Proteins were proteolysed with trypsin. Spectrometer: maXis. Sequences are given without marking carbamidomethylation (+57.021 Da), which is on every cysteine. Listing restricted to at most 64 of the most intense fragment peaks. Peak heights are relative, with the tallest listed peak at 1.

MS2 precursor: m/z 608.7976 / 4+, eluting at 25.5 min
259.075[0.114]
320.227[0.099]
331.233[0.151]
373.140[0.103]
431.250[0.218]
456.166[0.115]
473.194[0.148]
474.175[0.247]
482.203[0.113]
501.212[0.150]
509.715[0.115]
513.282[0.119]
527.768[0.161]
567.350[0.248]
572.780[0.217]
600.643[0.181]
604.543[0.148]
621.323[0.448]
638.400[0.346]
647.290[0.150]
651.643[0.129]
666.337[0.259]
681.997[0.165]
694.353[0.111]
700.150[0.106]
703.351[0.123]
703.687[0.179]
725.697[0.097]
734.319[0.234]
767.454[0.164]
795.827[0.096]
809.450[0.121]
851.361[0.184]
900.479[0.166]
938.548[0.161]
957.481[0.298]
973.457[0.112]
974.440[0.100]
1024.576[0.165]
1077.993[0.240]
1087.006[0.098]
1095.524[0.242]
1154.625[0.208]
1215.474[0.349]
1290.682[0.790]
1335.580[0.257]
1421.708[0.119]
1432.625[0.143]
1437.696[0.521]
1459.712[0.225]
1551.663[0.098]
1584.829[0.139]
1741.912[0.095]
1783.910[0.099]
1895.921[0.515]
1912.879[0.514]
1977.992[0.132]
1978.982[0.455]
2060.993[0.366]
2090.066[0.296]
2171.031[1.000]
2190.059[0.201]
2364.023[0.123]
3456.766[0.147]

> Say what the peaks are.
331.233 [y3]; 501.212 [b5-H2O]; 567.350 [y5]; 600.643 [y16^3+]; 604.543 [precursor-NH3^4+]; 638.400 [y6]; 734.319 [b7]; 767.454 [y7]; 957.481 [y17^2+]; 1024.576 [y10]; 1077.993 [b20-H2O^2+]; 1087.006 [b20^2+]; 1290.682 [y12]; 1584.829 [y14]; 1895.921 [y17-H2O]; 2060.993 [y18]; 2171.031 [y19-H2O]

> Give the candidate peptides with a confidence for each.
SGVQM[Oxidation]NTNFFHESGLEAHVALK (0.99)

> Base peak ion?
Ion y19-H2O is the peak at m/z 2171.031: the last 19 residues (QMNTNFFHESGLEAHVALK), charge 1+ after loss of water.